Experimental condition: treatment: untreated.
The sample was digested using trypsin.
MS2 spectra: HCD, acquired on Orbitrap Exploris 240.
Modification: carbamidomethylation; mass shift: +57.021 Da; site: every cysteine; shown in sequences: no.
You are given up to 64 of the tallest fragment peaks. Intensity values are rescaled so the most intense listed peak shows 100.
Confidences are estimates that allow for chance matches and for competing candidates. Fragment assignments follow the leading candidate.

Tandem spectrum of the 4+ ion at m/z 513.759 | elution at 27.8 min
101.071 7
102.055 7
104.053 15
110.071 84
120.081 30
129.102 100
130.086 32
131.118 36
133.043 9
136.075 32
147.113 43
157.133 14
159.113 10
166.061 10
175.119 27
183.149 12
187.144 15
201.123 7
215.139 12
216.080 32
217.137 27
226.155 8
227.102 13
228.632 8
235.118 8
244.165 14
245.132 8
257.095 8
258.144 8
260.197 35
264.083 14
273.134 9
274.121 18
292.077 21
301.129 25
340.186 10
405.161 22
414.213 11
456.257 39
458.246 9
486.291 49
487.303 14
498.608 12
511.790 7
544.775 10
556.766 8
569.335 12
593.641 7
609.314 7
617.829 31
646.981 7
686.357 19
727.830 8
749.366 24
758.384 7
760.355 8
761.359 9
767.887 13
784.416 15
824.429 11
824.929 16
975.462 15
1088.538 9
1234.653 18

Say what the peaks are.
147.113 y1 +K; 260.197 y2 +L; 486.291 y4 +PE; 511.790 y8++; 1234.653 y10 +PD; 617.829 y10++; 686.357 y11++ +H; 767.887 y12++ +Y; 824.429 y13++ +L; 593.641 y14+++ +M; 646.981 y15+++ +C; 274.121 b2 +LC; 405.161 b3 +M; 129.102 y1-H2O; 130.086 y1-NH3; 609.314 y10-NH3++; 340.186 PEL internal; 414.213 LYH internal; 749.366 PDKHRD internal; 102.055 imm E; 104.053 imm M; 110.071 imm H; 133.043 imm C(cam); 136.075 imm Y; 824.929 y13++ isotope

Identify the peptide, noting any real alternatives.
LCMLYHPDKHRDPELK 99%

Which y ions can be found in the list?
y1, y2, y4, y8, y10, y11, y12, y13, y14 and y15.